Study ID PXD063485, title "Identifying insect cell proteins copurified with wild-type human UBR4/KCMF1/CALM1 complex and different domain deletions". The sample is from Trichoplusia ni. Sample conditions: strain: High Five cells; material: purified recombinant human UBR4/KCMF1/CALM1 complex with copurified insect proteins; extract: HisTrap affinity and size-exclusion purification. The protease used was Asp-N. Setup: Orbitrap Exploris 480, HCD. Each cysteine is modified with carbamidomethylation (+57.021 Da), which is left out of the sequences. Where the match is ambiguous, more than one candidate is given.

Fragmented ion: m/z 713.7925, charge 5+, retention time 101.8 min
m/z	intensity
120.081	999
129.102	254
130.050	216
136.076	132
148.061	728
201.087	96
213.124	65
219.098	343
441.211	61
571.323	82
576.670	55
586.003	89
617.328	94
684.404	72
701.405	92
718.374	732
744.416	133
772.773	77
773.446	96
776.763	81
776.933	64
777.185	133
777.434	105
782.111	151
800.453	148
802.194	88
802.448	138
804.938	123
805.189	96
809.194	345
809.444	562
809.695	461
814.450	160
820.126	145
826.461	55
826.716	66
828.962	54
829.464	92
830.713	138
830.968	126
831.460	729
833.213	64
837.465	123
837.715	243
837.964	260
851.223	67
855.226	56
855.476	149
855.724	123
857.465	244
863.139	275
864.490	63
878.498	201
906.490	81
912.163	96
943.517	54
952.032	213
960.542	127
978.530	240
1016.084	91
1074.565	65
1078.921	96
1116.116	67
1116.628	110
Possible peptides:
  (+42.01)-AVNNISKKRKFVGDGVFKAELNEFLTRELAE	0.99
Mods: acetylation on the N-terminus
Share of listed intensity explained: 55%
Bond coverage: 17 of 30
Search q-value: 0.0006
Observed mass: 3563.926 Da
Annotation: 148.061 y1 | 219.098 y2 | 617.328 y5 | 718.374 y6 | 831.460 y7 | 978.530 y8 | 213.124 b2 | 441.211 b4 | 800.453 b14^2+ | 828.962 b15^2+ | 878.498 b16^2+ | 586.003 b16^3+ | 952.032 b17^2+ | 1016.084 b18^2+ | 701.405 b19^3+ | 1116.116 b20^2+ | 744.416 b20^3+ | 782.111 b21^3+ | 820.126 b22^3+ | 863.139 b23^3+ | 912.163 b24^3+ | 130.050 y1-18 | 201.087 y2-18 | 943.517 b17-17^2+ | 120.081 immonium F | 829.464 b15^2+ M+1 | 1116.628 b20^2+ M+1